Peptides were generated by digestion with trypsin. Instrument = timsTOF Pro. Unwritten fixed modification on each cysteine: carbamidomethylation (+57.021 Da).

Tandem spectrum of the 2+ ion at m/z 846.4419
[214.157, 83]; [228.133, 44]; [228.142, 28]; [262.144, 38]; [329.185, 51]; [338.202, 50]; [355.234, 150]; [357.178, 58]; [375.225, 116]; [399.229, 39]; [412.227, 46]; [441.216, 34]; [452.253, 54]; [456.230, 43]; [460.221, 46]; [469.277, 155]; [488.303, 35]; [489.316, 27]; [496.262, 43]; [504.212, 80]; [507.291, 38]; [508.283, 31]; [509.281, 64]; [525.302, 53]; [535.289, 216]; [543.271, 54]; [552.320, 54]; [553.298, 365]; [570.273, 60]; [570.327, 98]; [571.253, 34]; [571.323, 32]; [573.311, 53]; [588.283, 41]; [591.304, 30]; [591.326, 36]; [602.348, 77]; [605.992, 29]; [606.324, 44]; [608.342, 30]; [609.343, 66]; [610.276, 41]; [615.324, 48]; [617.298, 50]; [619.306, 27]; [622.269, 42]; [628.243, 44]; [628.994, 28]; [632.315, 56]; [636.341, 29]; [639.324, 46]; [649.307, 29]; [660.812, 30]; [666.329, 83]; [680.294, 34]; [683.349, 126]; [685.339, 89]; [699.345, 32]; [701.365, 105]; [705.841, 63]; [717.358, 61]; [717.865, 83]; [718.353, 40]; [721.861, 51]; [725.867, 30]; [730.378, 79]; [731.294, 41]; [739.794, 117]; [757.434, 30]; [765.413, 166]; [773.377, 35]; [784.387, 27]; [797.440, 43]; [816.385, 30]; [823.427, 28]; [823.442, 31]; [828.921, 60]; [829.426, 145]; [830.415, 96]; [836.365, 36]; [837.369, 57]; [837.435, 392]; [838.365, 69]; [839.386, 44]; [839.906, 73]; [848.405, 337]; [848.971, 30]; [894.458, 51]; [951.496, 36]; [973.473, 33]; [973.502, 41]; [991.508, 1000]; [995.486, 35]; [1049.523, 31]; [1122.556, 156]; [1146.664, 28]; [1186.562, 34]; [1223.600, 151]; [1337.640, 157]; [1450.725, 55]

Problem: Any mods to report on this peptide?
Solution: Modifications to report: none.

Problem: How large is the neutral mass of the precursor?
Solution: (m/z − 1.00728) × 2 = 1690.869 Da.

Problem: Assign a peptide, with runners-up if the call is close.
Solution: QLLNTMPEYNILDK
Confidence: confident

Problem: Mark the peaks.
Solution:
214.157 → a_2+
228.133 → internal-LN
262.144 → y_2+
355.234 → b_3+
375.225 → y_3+
452.253 → b_4-NH3+
460.221 → internal-LNTM
469.277 → b_4+
488.303 → y_4+
496.262 → y_8++
504.212 → internal-PEYN
552.320 → b_5-H2O+
553.298 → b_5-NH3+
570.327 → b_5+
602.348 → y_5+
617.298 → internal-PEYNI
660.812 → y_11-NH3++
683.349 → b_6-H2O+
701.365 → b_6+
717.358 → y_12-NH3++
717.865 → y_12-NH3++ 13C
725.867 → y_12++
730.378 → internal-PEYNIL
765.413 → y_6+
837.435 → precursor-H2O++
894.458 → y_7+
973.502 → y_8-H2O+
991.508 → y_8+
1122.556 → y_9+
1186.562 → b_10-H2O+
1223.600 → y_10+
1337.640 → y_11+
1450.725 → y_12+